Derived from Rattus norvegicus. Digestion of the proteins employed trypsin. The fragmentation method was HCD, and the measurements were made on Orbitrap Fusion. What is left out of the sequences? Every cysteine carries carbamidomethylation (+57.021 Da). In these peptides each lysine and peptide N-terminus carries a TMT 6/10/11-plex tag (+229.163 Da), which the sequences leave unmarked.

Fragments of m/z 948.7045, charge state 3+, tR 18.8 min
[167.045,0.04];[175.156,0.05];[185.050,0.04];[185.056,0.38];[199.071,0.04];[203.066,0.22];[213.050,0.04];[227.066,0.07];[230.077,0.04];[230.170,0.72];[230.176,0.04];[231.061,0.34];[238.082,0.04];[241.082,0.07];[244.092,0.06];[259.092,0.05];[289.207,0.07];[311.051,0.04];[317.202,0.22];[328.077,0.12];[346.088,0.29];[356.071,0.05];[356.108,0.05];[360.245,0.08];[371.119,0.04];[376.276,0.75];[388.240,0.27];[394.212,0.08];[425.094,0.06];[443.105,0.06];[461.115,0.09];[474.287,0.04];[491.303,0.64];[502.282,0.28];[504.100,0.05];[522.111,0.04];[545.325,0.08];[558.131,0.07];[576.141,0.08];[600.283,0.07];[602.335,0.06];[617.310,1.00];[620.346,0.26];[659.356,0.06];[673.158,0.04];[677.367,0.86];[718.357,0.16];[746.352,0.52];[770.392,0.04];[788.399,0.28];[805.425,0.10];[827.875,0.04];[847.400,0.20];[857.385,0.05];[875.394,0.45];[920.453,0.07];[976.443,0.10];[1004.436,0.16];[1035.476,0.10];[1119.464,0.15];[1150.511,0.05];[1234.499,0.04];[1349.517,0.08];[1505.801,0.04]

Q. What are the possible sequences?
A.
1) SANDEEEDDDDDDDDDQGEDK - 0.99

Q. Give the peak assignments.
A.
* 203.066 = int DD-CO
* 230.077 = int ND
* 230.170 = whole tag
* 231.061 = int DD
* 241.082 = int EE-H2O
* 244.092 = int DQ
* 259.092 = int EE
* 289.207 = a1
* 317.202 = b1
* 346.088 = int DDD
* 360.245 = a2
* 376.276 = y1
* 388.240 = b2
* 394.212 = y5-H2O^2
* 461.115 = int DDDD
* 474.287 = a3
* 491.303 = y2
* 502.282 = b3
* 600.283 = b4-NH3
* 602.335 = y3-H2O
* 617.310 = b4
* 620.346 = y3
* 659.356 = y4-H2O
* 677.367 = y4
* 718.357 = a5
* 746.352 = b5
* 788.399 = y5-NH3
* 805.425 = y5
* 847.400 = a6
* 857.385 = b6-H2O
* 875.394 = b6
* 920.453 = y6
* 976.443 = a7
* 1004.436 = b7
* 1035.476 = y7
* 1119.464 = b8
* 1150.511 = y8
* 1234.499 = b9
* 1349.517 = b10

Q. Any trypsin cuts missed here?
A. It has none.